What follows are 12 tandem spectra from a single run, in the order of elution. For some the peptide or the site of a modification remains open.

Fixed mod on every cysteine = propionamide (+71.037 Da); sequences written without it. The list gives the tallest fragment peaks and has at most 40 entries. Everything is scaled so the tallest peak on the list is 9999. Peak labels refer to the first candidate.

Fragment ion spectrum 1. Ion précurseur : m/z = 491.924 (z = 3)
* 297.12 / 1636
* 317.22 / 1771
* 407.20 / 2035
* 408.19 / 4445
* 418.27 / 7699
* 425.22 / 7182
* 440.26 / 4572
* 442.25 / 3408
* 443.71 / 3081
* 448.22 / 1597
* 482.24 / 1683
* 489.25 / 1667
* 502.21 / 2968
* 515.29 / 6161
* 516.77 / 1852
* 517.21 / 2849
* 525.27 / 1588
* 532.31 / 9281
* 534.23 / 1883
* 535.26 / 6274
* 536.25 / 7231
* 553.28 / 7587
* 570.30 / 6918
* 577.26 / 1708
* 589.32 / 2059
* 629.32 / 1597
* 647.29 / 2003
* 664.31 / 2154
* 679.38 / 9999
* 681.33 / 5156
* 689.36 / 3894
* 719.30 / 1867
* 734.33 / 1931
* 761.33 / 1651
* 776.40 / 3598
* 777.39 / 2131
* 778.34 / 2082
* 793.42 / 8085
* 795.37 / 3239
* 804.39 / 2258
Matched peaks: 317.22 y3, 418.27 y4, 532.31 y5, 679.38 y6, 793.42 y7, 525.27 y9++, 589.32 y10++, 297.12 b3, 425.22 b4, 553.28 b5, 681.33 b6, 795.37 b7, 515.29 y5-NH3, 776.40 y7-NH3, 407.20 b4-H2O, 408.19 b4-NH3, 535.26 b5-H2O, 536.25 b5-NH3, 664.31 b6-NH3, 778.34 b7-NH3
Leading candidate: (pyro)-EANKQQNFNTGIK, probability 0.75

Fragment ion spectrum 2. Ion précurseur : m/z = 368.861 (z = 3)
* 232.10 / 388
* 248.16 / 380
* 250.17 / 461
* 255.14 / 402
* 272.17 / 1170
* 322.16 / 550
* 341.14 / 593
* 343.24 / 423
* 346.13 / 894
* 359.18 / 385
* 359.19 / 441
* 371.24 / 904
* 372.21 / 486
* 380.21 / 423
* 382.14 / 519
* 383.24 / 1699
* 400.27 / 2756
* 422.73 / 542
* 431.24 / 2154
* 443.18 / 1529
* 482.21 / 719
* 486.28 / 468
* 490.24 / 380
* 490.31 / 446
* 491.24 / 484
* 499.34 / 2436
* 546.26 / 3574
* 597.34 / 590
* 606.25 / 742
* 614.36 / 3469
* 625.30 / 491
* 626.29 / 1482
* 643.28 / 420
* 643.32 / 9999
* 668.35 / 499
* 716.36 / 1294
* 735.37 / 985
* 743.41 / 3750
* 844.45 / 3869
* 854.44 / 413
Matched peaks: 400.27 y3, 499.34 y4, 250.17 y4++, 614.36 y5, 743.41 y6, 372.21 y6++, 844.45 y7, 422.73 y7++, 606.25 b5, 383.24 y3-NH3, 597.34 y5-NH3, 346.13 int(TED), 443.18 int(PTED)
Leading candidate: YPTEDVPRK, probability 0.99
Mods: none; Elemental formula: C49H77N13O16; Calculated monoisotopic mass: 1103.5611 Da; Explained intensity: 43%; Source protein: Large ribosomal subunit protein eL6 (RPL6, Q02878); Taxon: Homo sapiens; Order taken from the database: Y1-P2, P7-K9

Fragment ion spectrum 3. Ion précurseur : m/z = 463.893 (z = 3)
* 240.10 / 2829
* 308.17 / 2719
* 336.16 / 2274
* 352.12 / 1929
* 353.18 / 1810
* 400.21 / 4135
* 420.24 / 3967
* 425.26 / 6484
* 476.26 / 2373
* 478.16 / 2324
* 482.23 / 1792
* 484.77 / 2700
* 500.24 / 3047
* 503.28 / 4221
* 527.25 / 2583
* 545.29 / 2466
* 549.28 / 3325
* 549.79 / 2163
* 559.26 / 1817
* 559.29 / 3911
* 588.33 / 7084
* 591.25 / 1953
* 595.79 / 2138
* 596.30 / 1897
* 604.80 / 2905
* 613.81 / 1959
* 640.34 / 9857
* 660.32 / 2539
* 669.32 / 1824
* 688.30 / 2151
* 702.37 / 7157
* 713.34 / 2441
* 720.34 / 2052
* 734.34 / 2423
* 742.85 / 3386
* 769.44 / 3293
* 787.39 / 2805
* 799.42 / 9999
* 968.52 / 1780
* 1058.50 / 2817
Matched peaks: 425.26 y3, 588.33 y4, 702.37 y5, 799.42 y6, 400.21 y6++, 1058.50 y9, 591.25 b6, 688.30 b7, 527.25 b6-CH4SO
Leading candidate: LAM(ox)SGDPNYLHR, probability 0.80

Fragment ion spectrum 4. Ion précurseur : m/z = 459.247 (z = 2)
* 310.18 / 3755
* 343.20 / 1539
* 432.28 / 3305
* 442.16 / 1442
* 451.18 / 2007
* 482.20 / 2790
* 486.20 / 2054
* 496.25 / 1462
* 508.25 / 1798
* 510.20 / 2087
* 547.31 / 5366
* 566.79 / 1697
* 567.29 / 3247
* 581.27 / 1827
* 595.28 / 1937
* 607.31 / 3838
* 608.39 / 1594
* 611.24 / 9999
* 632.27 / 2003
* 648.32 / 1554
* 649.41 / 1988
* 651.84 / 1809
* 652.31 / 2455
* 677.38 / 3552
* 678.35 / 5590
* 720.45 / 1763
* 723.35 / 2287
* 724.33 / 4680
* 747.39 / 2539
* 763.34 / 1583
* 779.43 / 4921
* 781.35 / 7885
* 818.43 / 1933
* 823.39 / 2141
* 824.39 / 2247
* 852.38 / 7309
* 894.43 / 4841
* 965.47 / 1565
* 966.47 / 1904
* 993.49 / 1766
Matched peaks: none made
Leading candidate: no reliable match

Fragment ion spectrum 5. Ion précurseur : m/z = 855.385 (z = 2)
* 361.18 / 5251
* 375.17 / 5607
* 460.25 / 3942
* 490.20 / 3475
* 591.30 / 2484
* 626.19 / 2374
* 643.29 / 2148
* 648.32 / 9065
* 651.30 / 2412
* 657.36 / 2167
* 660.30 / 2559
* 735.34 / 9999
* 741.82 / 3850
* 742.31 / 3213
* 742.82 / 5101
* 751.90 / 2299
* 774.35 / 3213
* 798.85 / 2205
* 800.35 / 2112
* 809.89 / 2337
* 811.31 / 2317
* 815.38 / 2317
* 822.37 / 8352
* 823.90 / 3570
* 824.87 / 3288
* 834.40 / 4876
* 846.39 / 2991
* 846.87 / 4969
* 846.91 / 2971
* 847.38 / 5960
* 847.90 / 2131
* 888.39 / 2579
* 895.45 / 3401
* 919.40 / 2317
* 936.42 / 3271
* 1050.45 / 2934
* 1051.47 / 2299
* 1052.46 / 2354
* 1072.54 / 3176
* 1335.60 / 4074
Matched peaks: 361.18 y3, 460.25 y4, 591.30 y5, 648.32 y6, 735.34 y7, 822.37 y8, 936.42 y9, 1335.60 y13, 741.82 y14++, 798.85 y15++, 375.17 b3, 490.20 b4, 660.30 b6, 774.35 b7, 888.39 b8, 919.40 y9-NH3, 846.39 precursor-H2O++, 846.87 precursor-NH3++, 847.38 precursor-NH3++ isotope
Leading candidate: INM(ox)N(deam)GINNSSGMVDAR, probability 0.99
Mods: oxidation on M3 and deamidation on N4; Elemental formula: C66H112N22O27S2; Calculated monoisotopic mass: 1708.7509 Da; Explained intensity: 59%; Source protein: Ubiquitin-conjugating enzyme E2 variant 2 (UBE2V2, Q15819); Taxon: Homo sapiens; Order taken from the database: G5-I6, D14-R16

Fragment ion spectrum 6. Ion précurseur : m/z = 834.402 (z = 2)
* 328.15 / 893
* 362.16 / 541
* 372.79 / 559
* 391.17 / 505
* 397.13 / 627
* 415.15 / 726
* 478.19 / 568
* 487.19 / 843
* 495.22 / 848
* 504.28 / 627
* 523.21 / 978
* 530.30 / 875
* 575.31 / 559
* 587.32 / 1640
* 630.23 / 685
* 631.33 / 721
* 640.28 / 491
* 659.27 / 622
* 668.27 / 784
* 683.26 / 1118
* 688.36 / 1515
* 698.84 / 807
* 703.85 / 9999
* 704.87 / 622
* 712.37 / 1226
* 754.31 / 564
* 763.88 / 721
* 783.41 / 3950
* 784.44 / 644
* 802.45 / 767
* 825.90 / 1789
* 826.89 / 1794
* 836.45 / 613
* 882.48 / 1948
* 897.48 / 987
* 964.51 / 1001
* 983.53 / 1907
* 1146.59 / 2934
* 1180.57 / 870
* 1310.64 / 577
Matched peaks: 530.30 y5, 587.32 y6, 688.36 y7, 964.51 y9, 1180.57 y11, 703.85 y13++, 825.90 precursor-NH3++
Leading candidate: FNPETDYLTGT(-h2o)DGKK, probability 0.20 / FNPETDYLTGTD(-h2o)GKK, probability 0.15
The doubt is over which residue is modified.

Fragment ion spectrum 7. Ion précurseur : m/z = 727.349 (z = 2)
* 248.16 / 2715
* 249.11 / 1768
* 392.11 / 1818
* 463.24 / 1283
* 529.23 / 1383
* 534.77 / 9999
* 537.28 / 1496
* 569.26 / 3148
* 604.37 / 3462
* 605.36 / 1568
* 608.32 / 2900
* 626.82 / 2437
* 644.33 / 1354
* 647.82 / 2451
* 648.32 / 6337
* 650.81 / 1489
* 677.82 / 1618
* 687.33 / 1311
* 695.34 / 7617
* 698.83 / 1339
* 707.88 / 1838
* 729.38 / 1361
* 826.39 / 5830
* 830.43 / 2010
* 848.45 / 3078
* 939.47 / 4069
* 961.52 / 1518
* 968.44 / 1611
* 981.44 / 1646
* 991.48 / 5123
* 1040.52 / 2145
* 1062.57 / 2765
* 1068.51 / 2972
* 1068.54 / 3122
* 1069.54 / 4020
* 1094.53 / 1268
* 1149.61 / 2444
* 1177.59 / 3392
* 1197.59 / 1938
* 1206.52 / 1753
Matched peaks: 248.16 y2, 604.37 y5, 848.45 y7, 961.52 y8, 1062.57 y9, 1177.59 y10, 392.11 b3, 1206.52 b10, 830.43 y7-H2O, 695.34 precursor-CH4SO++
Leading candidate: M(ox)EDTIEDKLDTK, probability 0.99
Mods: oxidation on M1; Elemental formula: C59H100N14O26S; Calculated monoisotopic mass: 1452.6654 Da; Explained intensity: 27%; Source protein: Syntaxin-binding protein 1 (STXBP1, P61764); Taxon: Homo sapiens; Order taken from the database: M1-E2, E6-D7, K8-D10, T11-K12

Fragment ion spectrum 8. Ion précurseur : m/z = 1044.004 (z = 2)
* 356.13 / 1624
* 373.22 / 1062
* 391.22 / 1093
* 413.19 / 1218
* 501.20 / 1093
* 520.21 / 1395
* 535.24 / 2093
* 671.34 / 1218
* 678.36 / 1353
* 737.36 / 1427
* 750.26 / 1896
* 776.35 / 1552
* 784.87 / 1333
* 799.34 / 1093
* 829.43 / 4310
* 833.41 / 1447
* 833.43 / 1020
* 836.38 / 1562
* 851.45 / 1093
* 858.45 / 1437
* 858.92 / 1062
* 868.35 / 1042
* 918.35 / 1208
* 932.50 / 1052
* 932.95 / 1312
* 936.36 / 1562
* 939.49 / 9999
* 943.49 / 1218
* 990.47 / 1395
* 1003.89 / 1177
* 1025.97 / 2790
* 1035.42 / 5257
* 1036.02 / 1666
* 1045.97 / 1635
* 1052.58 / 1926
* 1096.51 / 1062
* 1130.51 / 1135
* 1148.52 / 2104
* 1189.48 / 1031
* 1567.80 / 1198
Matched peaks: 391.22 y4, 939.49 y9, 1052.58 y10, 1567.80 y15, 520.21 b5, 750.26 b7, 936.36 b9, 1035.42 b10, 1148.52 b11, 918.35 b9-H2O, 1130.51 b11-H2O, 990.47 b19-H2O++
Leading candidate: DSAVM(ox)DDSVVIPSHQVSTLA, probability 0.90
Mods: oxidation on M5; Elemental formula: C87H143N23O34S; Calculated monoisotopic mass: 2085.9889 Da; Explained intensity: 42%; Source protein: Ankyrin-2 (ANK2, Q01484); Taxon: Homo sapiens; Order taken from the database: D1-M5, S8-V9, P12-V16, S17-A20

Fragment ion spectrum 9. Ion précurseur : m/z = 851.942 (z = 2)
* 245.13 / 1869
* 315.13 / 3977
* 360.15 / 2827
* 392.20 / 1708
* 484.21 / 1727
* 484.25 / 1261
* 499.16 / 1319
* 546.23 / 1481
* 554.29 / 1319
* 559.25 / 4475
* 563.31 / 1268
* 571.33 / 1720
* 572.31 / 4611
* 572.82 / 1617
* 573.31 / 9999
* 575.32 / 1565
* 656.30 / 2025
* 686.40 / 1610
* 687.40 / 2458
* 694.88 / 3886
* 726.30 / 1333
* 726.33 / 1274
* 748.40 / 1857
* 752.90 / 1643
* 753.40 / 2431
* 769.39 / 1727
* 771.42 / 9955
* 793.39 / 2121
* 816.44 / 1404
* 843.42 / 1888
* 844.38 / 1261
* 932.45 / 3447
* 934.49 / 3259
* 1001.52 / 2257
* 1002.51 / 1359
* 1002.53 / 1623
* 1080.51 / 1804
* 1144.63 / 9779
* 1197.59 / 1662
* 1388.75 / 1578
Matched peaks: 771.42 y7, 934.49 y8, 1144.63 y10, 572.82 y10++, 1388.75 y12, 694.88 y12++, 315.13 b3, 559.25 b5, 656.30 b6, 769.39 b7, 932.45 b8, 843.42 precursor-NH3++, 360.15 int(DPF)
Leading candidate: AQDPFPLYPGEVLEK, probability 0.90
Mods: none; Elemental formula: C80H119N17O24; Calculated monoisotopic mass: 1701.8614 Da; Explained intensity: 47%; Source protein: Major vault protein (MVP, Q14764); Taxon: Homo sapiens; Order taken from the database: A1-D3, P4-F5, P9-K15

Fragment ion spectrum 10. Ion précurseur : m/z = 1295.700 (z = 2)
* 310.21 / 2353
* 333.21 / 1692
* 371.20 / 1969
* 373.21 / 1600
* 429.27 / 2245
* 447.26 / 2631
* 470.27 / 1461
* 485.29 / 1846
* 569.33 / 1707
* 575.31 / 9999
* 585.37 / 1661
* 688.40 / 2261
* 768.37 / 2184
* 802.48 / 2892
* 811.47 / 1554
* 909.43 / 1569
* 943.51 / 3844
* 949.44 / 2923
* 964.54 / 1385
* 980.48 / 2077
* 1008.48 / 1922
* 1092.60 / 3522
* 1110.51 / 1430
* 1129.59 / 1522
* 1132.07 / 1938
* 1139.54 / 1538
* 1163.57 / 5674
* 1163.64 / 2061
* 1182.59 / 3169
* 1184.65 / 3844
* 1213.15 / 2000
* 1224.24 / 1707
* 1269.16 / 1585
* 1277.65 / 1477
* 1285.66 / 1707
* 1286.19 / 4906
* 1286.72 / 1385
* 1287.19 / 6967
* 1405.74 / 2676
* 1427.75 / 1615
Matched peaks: 333.21 y3, 447.26 y4, 575.31 y5, 688.40 y6, 964.54 y8, 1092.60 y9, 1163.64 y10, 1405.74 y12, 943.51 b9, 1184.65 b11, 310.21 b3-H2O, 811.47 b8-NH3, 1286.19 precursor-H2O++, 373.21 int(TITG), 429.27 int(ITIT)
Leading candidate: IITITGTQDQIQNAQYLLQNSVK via the M+1 peak, probability 0.75 / IITITGTQDQ(deam)IQNAQYLLQNSVK, probability 0.10

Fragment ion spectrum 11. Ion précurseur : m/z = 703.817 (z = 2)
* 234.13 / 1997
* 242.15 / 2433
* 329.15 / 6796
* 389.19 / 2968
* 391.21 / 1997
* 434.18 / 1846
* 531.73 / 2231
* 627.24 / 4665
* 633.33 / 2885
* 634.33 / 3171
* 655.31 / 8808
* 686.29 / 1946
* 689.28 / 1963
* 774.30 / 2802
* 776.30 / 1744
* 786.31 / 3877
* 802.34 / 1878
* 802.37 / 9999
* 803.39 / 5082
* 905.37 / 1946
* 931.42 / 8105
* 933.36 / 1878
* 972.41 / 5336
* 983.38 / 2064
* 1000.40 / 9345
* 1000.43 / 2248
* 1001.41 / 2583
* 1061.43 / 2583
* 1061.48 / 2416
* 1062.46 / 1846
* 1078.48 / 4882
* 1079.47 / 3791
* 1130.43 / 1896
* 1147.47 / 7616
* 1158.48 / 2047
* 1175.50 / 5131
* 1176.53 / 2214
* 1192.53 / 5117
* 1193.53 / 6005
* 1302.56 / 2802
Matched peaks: 655.31 y5, 802.37 y6, 931.42 y7, 1078.48 y8, 1192.53 y9, 329.15 b3, 1000.40 b8, 1147.47 b9, 242.15 y2-H2O, 1175.50 y9-NH3, 983.38 b8-NH3, 1130.43 b9-NH3, 972.41 a8, 1193.53 y9 isotope
Leading candidate: DVNFEFPEFQL and a sodium ion in place of a proton (+21.982 Da), position not fixed by the fragments, probability 0.90
Source protein: Small ribosomal subunit protein eS7 (RPS7, P62081); Taxon: Homo sapiens

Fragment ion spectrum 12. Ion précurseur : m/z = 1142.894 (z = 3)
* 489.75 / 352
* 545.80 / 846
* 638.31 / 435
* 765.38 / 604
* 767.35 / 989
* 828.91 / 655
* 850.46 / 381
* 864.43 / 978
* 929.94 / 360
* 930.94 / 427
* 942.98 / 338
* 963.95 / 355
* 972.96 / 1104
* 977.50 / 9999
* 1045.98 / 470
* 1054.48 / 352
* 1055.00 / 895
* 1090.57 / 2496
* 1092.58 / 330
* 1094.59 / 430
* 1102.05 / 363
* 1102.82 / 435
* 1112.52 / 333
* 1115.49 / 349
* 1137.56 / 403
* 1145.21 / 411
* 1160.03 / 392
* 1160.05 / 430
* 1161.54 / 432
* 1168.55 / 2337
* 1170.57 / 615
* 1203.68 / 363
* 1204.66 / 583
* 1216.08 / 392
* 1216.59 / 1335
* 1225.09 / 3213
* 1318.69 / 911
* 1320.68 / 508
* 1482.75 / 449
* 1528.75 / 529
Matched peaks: 638.31 y5, 767.35 y6, 977.50 y8, 1090.57 y9, 545.80 y9++, 1203.68 y10, 1318.69 y11, 972.96 b18++, 1054.48 b19++, 1168.55 b21++, 1225.09 b22++, 963.95 b18-H2O++, 1045.98 b19-NH3++, 1160.03 b21-NH3++, 1216.08 b22-H2O++, 1216.59 b22-NH3++
Leading candidate: GFDPSSPVLHELTFQAMSYDLLPIENDVYK via the M+1 peak, probability 0.45 / GFDPSSPVLHELTFQ(deam)AMSYDLLPIENDVYK, probability 0.10
The extra dalton could be deamidation or an isotope peak.

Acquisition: In terms of species, the sample is from Homo sapiens. Experimental condition: material: cerebral cortex; clinical group: Alzheimer disease; extract: sarkosyl-insoluble fraction. Digested with trypsin. Data acquired on timsTOF Pro.